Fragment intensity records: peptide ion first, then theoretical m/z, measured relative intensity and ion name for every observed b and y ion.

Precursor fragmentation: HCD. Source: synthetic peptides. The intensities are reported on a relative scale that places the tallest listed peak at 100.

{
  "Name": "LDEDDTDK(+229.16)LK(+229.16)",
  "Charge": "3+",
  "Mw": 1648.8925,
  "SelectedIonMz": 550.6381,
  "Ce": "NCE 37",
  "mz": [229.118, 245.184, 358.161, 376.276, 423.812, 473.188, 481.326, 489.360, 531.850, 589.363, 646.877, 711.398, 768.911, 961.645, 1161.547],
  "y": [46, 1, 4, 49, 87, 2, 37, 29, 80, 72, 69, 89, 100, 2, 2],
  "label": ["b2", "y2++", "b3", "y1", "y3++", "b4", "y4++", "y2", "y5++", "y6++", "y7++", "y8++", "y9++", "y4", "b8"]
}

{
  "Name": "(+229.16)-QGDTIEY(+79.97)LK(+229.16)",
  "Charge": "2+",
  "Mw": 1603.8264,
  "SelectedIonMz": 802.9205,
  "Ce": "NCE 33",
  "mz": [358.229, 376.276, 415.250, 489.360, 530.277, 631.325, 732.389, 744.409, 861.432, 873.452, 974.516, 1075.564, 1116.481, 1190.591, 1229.565, 1247.612],
  "y": [48, 62, 10, 14, 100, 23, 19, 16, 11, 20, 9, 32, 10, 3, 11, 20],
  "label": ["b1", "y1", "b2", "y2", "b3", "b4", "y3", "b5", "y4", "b6", "y5", "y6", "b7", "y7", "b8", "y8"]
}

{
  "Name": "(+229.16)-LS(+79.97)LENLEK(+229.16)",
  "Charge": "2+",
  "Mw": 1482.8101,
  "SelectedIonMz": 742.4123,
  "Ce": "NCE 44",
  "mz": [343.254, 376.276, 505.318, 510.253, 618.402, 732.445, 861.488, 974.572],
  "y": [61, 100, 41, 3, 21, 25, 10, 9],
  "label": ["b1", "y1", "y2", "b2", "y3", "y4", "y5", "y6"]
}

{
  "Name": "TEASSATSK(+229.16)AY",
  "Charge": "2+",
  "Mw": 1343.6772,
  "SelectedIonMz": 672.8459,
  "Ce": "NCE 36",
  "mz": [182.081, 231.098, 302.135, 389.167, 610.376, 697.408, 798.456, 869.493, 956.525, 1043.557, 1114.594],
  "y": [3, 100, 31, 5, 27, 60, 100, 50, 49, 50, 40],
  "label": ["y1", "b2", "b3", "b4", "y3", "y4", "y5", "y6", "y7", "y8", "y9"]
}

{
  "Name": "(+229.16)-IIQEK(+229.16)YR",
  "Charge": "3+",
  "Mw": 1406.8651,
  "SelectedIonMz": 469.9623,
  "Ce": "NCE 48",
  "mz": [175.119, 338.182, 343.254, 348.224, 456.338, 476.774, 533.316, 584.397, 713.440, 824.483, 952.541, 1065.625],
  "y": [100, 11, 91, 3, 44, 2, 5, 16, 9, 2, 4, 3],
  "label": ["y1", "y2", "b1", "y3++", "b2", "y5++", "y6++", "b3", "b4", "y4", "y5", "y6"]
}

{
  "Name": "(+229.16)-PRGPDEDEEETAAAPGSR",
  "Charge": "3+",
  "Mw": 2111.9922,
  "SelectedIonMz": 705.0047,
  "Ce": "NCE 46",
  "mz": [175.119, 208.616, 242.166, 319.172, 376.716, 416.225, 441.238, 483.324, 487.262, 498.751, 558.299, 563.272, 627.794, 629.337, 692.315, 730.384, 742.839, 752.425, 778.357, 859.427, 881.468, 988.469, 996.495, 1117.512, 1125.537, 1254.580, 1383.623],
  "y": [37, 10, 9, 7, 84, 59, 11, 8, 31, 100, 41, 37, 40, 38, 26, 42, 8, 28, 4, 21, 7, 12, 39, 15, 11, 10, 6],
  "label": ["y1", "y4++", "b2++", "y3", "b5++", "y4", "b6++", "b2", "y5", "b7++", "y6", "b8++", "b9++", "y7", "b10++", "y8", "b11++", "b5", "b12++", "y9", "b6", "y10", "b7", "y11", "b8", "b9", "b10"]
}

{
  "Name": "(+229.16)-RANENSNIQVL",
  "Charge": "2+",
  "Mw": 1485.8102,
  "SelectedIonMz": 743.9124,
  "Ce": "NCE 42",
  "mz": [132.102, 231.170, 386.271, 407.722, 451.238, 457.308, 508.260, 564.802, 571.351, 628.831, 700.394, 814.437, 901.469, 1015.512, 1128.596, 1256.654],
  "y": [7, 5, 3, 10, 18, 2, 100, 23, 3, 19, 6, 6, 6, 44, 6, 3],
  "label": ["y1", "y2", "b1", "b5++", "b6++", "b2", "b7++", "b8++", "b3", "b9++", "b4", "b5", "b6", "b7", "b8", "b9"]
}

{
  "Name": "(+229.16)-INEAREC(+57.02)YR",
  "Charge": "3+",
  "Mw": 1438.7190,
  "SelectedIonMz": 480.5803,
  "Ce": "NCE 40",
  "mz": [175.119, 338.182, 343.254, 392.182, 407.243, 427.701, 457.297, 471.764, 498.213, 549.243, 551.779, 586.340, 627.255, 633.311, 657.377],
  "y": [100, 12, 34, 3, 8, 64, 54, 8, 25, 7, 9, 44, 38, 7, 9],
  "label": ["y1", "y2", "b1", "y5++", "b5++", "y6++", "b2", "b6++", "y3", "y8++", "b7++", "b3", "y4", "b8++", "b4"]
}

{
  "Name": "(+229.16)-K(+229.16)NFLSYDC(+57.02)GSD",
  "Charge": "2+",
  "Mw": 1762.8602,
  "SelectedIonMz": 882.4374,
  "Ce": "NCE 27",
  "mz": [221.077, 278.098, 438.129, 524.831, 553.156, 587.428, 606.363, 663.877, 701.471, 716.219, 743.892, 772.403, 803.251, 815.919, 848.539, 961.624, 1048.656, 1211.719, 1326.746],
  "y": [2, 1, 10, 18, 4, 6, 12, 100, 3, 3, 25, 22, 2, 24, 4, 7, 4, 2, 3],
  "label": ["y2", "y3", "y4", "b5++", "y5", "b1", "b6++", "b7++", "b2", "y6", "b8++", "b9++", "y7", "b10++", "b3", "b4", "b5", "b6", "b7"]
}